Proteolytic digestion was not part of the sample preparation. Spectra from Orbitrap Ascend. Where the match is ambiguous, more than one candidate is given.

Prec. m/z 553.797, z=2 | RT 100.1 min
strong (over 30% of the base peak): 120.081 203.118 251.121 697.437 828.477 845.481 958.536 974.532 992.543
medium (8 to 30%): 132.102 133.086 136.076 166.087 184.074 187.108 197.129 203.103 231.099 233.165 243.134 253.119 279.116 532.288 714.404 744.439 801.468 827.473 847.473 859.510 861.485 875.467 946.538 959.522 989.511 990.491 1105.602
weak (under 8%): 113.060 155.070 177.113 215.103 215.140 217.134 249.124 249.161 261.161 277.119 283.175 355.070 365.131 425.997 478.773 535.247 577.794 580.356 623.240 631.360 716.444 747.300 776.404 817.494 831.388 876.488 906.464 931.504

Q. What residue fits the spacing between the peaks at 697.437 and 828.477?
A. For a gap of 131.040, the match is methionine (M), with residue mass 131.040.

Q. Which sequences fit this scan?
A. FMMPRIVNV, probability 0.99

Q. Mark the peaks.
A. 120.081 is imm(F); 215.103 is y2-NH3; 251.121 is a2; 279.116 is b2; 580.356 is int(PRIVN); 697.437 is y6; 776.404 is b6; 828.477 is y7; 847.473 is a7; 875.467 is b7; 959.522 is y8; 989.511 is b8